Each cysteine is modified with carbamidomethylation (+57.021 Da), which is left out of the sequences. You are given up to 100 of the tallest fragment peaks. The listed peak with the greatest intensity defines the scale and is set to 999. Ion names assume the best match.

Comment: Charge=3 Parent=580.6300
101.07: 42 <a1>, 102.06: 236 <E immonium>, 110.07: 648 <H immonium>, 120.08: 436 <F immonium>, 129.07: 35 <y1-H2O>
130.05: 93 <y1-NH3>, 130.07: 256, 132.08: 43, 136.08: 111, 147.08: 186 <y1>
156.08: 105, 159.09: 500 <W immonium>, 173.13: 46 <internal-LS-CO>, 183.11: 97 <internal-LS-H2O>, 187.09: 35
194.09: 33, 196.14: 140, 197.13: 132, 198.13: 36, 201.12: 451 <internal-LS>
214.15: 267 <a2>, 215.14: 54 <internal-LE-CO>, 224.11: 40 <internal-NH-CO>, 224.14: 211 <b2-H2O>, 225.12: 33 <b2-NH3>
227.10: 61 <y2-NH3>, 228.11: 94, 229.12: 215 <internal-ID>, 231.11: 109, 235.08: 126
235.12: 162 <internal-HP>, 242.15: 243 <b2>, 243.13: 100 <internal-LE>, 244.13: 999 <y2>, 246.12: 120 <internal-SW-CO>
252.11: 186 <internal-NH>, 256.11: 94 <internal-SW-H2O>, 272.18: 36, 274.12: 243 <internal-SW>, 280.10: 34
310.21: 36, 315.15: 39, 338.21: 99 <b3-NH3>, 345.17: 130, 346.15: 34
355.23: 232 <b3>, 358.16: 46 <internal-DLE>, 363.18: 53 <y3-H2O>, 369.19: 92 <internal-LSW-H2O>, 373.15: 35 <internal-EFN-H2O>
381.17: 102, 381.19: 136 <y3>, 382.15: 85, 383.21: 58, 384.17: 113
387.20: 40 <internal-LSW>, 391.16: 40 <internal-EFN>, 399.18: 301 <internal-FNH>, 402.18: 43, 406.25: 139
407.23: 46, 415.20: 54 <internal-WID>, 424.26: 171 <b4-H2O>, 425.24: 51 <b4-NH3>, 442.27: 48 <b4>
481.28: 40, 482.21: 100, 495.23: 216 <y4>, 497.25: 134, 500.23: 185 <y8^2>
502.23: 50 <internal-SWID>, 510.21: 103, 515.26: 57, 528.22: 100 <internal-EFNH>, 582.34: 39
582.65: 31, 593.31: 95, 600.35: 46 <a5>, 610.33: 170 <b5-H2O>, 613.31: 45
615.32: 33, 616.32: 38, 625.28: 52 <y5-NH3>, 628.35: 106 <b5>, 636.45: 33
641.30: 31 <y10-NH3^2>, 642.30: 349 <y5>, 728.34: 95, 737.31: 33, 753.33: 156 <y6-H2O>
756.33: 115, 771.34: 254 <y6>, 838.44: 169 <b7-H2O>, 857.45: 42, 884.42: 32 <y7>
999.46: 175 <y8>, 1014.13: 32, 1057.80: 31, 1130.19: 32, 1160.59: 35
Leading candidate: QLLSWIDLEFNHPQ
How sure: 99%
Chemical formula: C81H118N20O23 | Calculated monoisotopic mass: 1738.8679 Da | Error: +0.2 ppm | Share of listed intensity explained: 74% | Taxon: Homo sapiens | Residues the ladder does not order: Q1-L2

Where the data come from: Sample species: Homo sapiens. Sample conditions: method: PRM, Q Exactive, gel band 75-150 kDa; material: recombinant human full-length alpha-Klotho protein (control). Acquired with HCD fragmentation.